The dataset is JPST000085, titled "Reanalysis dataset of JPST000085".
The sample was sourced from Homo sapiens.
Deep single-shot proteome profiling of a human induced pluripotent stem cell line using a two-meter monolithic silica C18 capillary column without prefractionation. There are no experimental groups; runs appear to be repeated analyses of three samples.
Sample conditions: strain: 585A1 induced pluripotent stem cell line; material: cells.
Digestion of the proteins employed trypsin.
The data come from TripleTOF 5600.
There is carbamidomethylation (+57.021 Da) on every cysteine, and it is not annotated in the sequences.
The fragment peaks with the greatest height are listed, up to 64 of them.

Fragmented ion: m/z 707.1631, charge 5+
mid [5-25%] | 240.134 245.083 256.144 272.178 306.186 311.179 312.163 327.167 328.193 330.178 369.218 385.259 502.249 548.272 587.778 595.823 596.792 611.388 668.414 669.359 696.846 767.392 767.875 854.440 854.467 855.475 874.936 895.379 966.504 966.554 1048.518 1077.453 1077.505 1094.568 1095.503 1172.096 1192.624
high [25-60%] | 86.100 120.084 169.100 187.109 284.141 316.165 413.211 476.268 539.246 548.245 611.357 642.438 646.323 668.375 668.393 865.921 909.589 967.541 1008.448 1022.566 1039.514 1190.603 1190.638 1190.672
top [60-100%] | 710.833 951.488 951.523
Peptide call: HDQDRDGALSPVELQSLFSVFPAAPWGPELPR
Conf.: 90%
Close rivals: -
Monoisotopic mass: 3530.7583 Da
Error: +5.9 ppm
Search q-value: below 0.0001
Annotated peaks: y2 (272.178); y3 (385.259); y5 (611.357); y5++ (306.186); y6 (668.375); y7 (854.440); y8 (951.488); y8++ (476.268); y9 (1022.566); y11 (1190.638); y11++ (595.823); y12++ (669.359); b8 (895.379); b9 (1008.448); b10 (1095.503); b10++ (548.245); b13++ (710.833); b16++ (874.936); b19++ (1048.518); b10-H2O (1077.453); b10-H2O++ (539.246); b11-H2O++ (587.778); b16-H2O++ (865.921); b19-H2O++ (1039.514); int PAA (240.134); int FPA (316.165); int ALSP (369.218); immonium F (120.084)